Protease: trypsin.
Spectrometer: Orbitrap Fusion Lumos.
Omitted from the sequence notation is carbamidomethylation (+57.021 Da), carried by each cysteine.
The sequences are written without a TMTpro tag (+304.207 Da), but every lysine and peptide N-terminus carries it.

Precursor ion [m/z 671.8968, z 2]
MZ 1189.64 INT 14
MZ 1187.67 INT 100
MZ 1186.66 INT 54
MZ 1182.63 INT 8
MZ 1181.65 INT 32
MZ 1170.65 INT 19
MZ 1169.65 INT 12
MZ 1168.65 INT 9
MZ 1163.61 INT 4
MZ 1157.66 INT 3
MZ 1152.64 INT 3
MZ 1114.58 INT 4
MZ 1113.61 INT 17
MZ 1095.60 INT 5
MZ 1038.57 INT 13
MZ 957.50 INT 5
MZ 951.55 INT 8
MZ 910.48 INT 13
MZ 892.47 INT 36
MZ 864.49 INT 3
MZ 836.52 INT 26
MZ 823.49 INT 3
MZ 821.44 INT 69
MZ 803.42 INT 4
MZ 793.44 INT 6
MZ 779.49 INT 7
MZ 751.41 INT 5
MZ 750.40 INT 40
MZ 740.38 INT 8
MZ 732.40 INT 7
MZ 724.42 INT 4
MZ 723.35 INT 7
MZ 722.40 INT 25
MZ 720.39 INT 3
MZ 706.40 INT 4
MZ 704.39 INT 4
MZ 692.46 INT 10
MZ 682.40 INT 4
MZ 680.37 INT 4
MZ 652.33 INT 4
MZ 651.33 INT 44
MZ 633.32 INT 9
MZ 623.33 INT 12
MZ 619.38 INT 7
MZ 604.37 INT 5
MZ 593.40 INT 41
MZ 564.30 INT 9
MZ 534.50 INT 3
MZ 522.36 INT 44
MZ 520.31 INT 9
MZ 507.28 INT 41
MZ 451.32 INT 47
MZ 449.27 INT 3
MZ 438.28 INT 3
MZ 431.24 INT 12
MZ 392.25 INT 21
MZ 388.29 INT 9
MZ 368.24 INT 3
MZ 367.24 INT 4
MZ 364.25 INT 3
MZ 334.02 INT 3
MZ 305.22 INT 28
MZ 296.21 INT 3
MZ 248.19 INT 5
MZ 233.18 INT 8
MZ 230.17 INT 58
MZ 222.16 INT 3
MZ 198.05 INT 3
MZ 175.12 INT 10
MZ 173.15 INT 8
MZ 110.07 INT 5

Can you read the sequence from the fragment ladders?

Given a precursor m/z of 671.8968 and a charge of 2+, the neutral mass equals 1341.779 Da.

In the y series, reading runs from the C-terminus and begins at water plus a proton (19.018):
y1 451.32: +432.30 = K(+304.21)
y2 522.36: +71.04 = A
y3 593.40: +71.04 = A
y4 692.46: +99.06 = V
y5 779.49: +87.03 = S
y6 836.52: +57.03 = G
y7 951.55: +115.03 = D
Beyond the last y ion, up to the whole peptide (MH+): 391.24 = S with the terminal +304.21

b series, N-terminal end first, starting from the mass of a proton (1.007):
b1 392.25: +391.24 = S with the terminal +304.21
b2 507.28: +115.03 = D
b3 564.30: +57.02 = G
b4 651.33: +87.03 = S
b5 750.40: +99.07 = V
b6 821.44: +71.04 = A
b7 892.47: +71.03 = A
MH+ minus water minus the last b ion: 432.31 = K(+304.21)

The spectrum matches SDGSVAAK, whose calculated mass is 1341.775 Da.

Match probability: 0.99
Peaks accounted for:
305.22	intact tag
364.25	a1
392.25	b1
451.32	y1
507.28	b2
522.36	y2
564.30	b3
593.40	y3
623.33	a4
633.32	b4-H2O
651.33	b4
692.46	y4
722.40	a5
750.40	b5
779.49	y5
793.44	a6
803.42	b6-H2O
821.44	b6
836.52	y6
892.47	b7
951.55	y7
Probable co-eluting peptide: EGIPPDQQR [z=2] - y1 175.12, y3 431.24, b3 604.37, y6 740.38, y8 910.48